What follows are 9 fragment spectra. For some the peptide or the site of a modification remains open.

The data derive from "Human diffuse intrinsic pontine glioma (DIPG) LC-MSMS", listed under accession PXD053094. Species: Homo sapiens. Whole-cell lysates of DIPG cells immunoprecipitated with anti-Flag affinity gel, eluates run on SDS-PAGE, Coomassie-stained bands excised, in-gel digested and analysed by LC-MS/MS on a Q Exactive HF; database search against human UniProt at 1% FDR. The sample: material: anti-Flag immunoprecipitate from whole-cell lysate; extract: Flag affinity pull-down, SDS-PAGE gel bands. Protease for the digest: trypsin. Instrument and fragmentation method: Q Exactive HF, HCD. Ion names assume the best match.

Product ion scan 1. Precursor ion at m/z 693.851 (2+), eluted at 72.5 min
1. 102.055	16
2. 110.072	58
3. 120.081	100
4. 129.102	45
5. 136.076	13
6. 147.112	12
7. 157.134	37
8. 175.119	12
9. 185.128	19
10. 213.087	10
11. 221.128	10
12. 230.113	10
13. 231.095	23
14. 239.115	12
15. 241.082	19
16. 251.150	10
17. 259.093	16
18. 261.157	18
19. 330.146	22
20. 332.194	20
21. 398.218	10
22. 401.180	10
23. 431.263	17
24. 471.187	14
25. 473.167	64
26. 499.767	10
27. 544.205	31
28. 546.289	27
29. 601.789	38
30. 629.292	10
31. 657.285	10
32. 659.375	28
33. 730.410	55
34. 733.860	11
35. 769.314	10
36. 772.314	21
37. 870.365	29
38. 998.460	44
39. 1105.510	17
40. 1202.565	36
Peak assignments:
147.112	y(1)
261.157	y(2)
332.194	y(3)
431.263	y(4)
546.289	y(5)
659.375	y(6)
730.410	y(7)
1105.510	y(10)
1202.565	y(11)
601.789	y(11)++
185.128	b(2)
657.285	b(6)
129.102	y(1)-H2O
157.134	a(2)
629.292	a(6)
473.167	int. PD[Dehydrated]YD
544.205	int. PD[Dehydrated]YDA
136.076	imm. Y
Putative peptide: LAPD[Dehydrated]YDALDVANK
Probability: 45%
Other candidates: LAPDYD[Dehydrated]ALDVANK, probability 45%
The fragments leave the site open.

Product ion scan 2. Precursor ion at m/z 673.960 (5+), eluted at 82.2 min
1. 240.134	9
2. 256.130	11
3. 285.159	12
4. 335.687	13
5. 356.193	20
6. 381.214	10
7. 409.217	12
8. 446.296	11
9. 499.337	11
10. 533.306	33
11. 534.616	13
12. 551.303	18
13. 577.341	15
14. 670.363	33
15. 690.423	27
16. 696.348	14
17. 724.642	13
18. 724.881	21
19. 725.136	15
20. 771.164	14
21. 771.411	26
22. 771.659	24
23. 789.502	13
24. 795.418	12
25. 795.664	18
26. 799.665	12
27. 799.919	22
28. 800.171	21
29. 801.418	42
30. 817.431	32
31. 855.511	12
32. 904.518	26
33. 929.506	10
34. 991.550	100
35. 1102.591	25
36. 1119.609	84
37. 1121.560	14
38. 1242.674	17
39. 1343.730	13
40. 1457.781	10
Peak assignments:
533.306	y(5)
670.363	y(6)
335.687	y(6)++
817.431	y(7)
409.217	y(7)++
696.348	y(13)++
801.418	y(15)++
534.616	y(15)+++
285.159	b(2)
Putative peptide: [Carbamidomethyl]-LNSVQSSERPLFLVHPIEGSTTVFHSLASR
Probability: 35%
Other candidates: none found

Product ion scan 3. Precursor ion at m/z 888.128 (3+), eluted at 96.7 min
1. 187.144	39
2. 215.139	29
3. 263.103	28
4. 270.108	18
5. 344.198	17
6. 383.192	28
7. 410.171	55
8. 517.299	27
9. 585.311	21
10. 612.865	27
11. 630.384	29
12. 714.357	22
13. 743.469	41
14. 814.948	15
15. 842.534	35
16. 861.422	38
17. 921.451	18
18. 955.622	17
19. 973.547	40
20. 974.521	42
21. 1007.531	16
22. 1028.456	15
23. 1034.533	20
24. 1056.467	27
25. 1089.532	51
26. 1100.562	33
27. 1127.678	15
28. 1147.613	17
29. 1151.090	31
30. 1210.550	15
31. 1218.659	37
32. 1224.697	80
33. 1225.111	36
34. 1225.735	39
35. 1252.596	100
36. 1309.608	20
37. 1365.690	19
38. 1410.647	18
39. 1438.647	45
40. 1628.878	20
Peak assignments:
517.299	y(4)
630.384	y(5)
743.469	y(6)
842.534	y(7)
955.622	y(8)
1127.678	y(10)
612.865	y(11)++
1007.531	y(19)++
1100.562	y(21)++
1151.090	y(22)++
215.139	b(2)
1056.467	b(10)
1210.550	b(12)
1309.608	b(13)
1438.647	b(14)
344.198	b(3)-H2O
187.144	a(2)
1410.647	a(14)
270.108	int. PGD
383.192	int. PGVE
Putative peptide: ITFTGEADQAPGVEPGDIVLLLQEK with a sodium ion in place of a proton (+21.982 Da) (unlocalised)
Probability: 90%
Other candidates: none found

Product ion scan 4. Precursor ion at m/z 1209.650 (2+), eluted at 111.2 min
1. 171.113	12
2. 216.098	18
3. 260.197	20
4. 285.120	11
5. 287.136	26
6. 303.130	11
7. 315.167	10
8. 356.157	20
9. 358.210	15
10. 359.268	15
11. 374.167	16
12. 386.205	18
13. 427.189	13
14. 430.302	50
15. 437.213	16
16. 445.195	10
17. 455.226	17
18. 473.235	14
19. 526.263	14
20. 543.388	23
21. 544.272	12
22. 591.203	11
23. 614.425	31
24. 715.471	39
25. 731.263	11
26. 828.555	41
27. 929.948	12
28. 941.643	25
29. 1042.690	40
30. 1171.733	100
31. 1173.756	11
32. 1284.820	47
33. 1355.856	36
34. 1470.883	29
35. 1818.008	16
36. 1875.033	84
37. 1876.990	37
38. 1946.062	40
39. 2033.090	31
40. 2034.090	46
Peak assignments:
260.197	y(2)
359.268	y(3)
430.302	y(4)
543.388	y(5)
614.425	y(6)
715.471	y(7)
828.555	y(8)
941.643	y(9)
1042.690	y(10)
1171.733	y(11)
1284.820	y(12)
1355.856	y(13)
1470.883	y(14)
1818.008	y(17)
1875.033	y(18)
1946.062	y(19)
2033.090	y(20)
171.113	b(2)
315.167	b(4)
386.205	b(5)
473.235	b(6)
544.272	b(7)
455.226	b(6)-H2O
526.263	b(7)-H2O
358.210	a(5)
216.098	int. SGA
287.136	int. GASA
303.130	int. SGAS
2034.090	y(20) M+1
Putative peptide: AVSGASAGD[Dehydrated]YSDAIETLLTAIAVIK
Probability: 60%
Other candidates: AVSGASAGDYS[Dehydrated]DAIETLLTAIAVIK, probability 25%
The fragments leave the site open.

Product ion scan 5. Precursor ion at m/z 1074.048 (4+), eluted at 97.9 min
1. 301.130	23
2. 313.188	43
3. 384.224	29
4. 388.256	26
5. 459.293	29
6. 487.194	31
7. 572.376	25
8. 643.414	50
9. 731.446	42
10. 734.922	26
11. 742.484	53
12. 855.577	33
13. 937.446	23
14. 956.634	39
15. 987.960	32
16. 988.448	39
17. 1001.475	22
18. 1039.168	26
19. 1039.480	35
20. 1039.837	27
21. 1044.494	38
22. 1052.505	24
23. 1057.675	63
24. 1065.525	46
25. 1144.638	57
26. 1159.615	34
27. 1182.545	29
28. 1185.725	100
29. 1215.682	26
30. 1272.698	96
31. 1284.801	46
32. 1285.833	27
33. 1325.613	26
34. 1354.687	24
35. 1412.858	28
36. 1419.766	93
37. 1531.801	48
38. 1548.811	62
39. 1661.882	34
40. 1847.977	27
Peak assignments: no ion series assigned
Putative peptide: unknown

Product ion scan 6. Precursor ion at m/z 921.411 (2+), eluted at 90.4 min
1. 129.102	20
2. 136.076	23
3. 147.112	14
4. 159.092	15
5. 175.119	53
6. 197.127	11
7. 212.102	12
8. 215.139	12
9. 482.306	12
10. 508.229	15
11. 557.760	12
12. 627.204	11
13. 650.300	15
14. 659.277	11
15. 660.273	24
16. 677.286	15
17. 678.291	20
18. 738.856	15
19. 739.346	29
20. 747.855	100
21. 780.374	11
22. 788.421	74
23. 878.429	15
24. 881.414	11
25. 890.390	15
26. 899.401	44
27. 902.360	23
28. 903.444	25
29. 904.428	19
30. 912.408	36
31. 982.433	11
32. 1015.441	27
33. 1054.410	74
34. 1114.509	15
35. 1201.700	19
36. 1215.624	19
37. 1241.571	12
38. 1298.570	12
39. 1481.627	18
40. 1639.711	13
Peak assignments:
175.119	y(1)
788.421	y(5)
903.444	y(6)
1215.624	y(9)
627.204	b(5)
1054.410	b(9)
1481.627	b(12)
912.408	precursor-H2O++
159.092	imm. W
Putative peptide: MTDQEAIQDLWQWR and a sodium ion in place of a proton (+21.982 Da), position not fixed by the fragments
Probability: 25%
Other candidates: none found

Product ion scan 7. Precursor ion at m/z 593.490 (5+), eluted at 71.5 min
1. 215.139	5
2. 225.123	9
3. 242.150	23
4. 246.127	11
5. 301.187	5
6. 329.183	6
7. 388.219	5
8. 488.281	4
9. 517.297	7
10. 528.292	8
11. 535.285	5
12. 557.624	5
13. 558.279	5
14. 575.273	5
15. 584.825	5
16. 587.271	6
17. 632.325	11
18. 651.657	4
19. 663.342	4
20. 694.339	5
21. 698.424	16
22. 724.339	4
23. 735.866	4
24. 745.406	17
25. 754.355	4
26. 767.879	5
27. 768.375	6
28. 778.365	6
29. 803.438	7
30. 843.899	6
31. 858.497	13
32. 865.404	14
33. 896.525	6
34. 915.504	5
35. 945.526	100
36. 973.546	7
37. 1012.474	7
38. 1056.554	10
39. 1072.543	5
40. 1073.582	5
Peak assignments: no ion series assigned
Putative peptide: unidentified

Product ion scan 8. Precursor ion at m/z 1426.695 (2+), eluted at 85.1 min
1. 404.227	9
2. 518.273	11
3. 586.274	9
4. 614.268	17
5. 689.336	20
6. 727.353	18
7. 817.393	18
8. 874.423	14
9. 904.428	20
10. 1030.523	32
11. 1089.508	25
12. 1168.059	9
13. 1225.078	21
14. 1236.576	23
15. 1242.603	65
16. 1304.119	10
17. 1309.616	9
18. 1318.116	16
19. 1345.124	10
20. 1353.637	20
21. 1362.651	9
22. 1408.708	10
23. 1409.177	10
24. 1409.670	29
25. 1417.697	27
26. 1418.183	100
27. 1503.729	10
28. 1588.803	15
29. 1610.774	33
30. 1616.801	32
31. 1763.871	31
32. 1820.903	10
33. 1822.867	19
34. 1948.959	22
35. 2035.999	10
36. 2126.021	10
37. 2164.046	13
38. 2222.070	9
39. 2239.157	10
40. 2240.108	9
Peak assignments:
404.227	y(3)
518.273	y(4)
689.336	y(6)
817.393	y(8)
904.428	y(9)
1089.508	y(11)
1236.576	y(12)
1610.774	y(15)
1822.867	y(17)
2126.021	y(19)
614.268	b(6)
727.353	b(7)
874.423	b(8)
1030.523	b(9)
1242.603	b(11)
1503.729	b(13)
1616.801	b(14)
1763.871	b(15)
1820.903	b(16)
1948.959	b(17)
2164.046	b(20)
1168.059	b(22)++
1225.078	b(23)++
1318.116	b(24)++
1353.637	b(25)++
2222.070	y(20)-NH3
1309.616	b(24)-NH3++
1345.124	b(25)-NH3++
586.274	a(6)
1588.803	a(14)
1418.183	precursor-NH3++
Putative peptide: [Carbamidomethyl]-SGAFGHLFRPDNFIFGQSGAGNNWAK
Probability: 65%
Other candidates: none found

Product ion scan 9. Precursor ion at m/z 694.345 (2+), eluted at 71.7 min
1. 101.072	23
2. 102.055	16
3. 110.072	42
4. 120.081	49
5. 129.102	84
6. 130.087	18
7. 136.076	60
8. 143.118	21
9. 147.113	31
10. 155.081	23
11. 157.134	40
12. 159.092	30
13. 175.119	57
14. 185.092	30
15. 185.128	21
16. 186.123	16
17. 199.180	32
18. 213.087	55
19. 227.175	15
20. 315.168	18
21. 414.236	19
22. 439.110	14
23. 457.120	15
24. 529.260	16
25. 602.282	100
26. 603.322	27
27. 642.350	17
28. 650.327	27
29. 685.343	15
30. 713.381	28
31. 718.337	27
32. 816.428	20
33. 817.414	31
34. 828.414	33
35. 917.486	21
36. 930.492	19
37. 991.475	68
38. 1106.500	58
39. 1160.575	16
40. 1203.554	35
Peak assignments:
147.113	y(1)
315.168	y(3)
414.236	y(4)
529.260	y(5)
642.350	y(6)
713.381	y(7)
828.414	y(8)
991.475	y(9)
1106.500	y(10)
1203.554	y(11)
602.282	y(11)++
185.128	b(2)
129.102	y(1)-H2O
130.087	y(1)-NH3
157.134	a(2)
685.343	precursor-H2O++
185.092	int. PD-CO
213.087	int. PD
136.076	imm. Y
Putative peptide: LAPDYDALDVAN[Ammonia-loss]K
Probability: 75%
Other candidates: none found